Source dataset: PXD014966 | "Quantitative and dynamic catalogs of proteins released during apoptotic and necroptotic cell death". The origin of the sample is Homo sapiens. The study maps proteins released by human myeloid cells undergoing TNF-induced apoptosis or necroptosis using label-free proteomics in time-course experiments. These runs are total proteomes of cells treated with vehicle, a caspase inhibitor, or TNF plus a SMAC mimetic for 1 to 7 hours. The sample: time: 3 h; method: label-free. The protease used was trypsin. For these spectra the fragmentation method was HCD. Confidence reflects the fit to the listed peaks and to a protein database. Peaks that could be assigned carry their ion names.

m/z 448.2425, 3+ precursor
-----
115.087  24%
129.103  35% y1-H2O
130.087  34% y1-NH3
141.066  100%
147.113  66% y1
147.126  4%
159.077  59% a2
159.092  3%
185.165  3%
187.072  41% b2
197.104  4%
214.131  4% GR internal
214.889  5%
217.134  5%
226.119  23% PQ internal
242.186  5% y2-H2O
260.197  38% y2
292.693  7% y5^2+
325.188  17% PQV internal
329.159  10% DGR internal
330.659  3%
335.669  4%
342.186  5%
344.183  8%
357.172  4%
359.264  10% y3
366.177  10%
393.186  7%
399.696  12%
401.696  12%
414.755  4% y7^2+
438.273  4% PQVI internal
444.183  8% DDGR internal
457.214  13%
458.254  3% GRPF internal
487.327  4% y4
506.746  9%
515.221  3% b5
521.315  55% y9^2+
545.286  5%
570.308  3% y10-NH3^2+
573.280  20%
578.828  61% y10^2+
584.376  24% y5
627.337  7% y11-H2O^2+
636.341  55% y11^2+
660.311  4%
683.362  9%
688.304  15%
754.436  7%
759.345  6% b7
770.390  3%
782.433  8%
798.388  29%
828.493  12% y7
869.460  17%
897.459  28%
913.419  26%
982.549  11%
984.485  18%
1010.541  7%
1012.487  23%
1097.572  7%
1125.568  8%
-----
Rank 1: ADDGRPFPQVIK
Probability: 99%
Modifications: none
Chemical formula: C60H95N17O18
Precursor mass error: +1.2 ppm
Intensity explained: 56%
Cleavages seen: 9 of 11
Taxon: Homo sapiens
Residues whose order the peaks leave open: G4-R5, P6-F7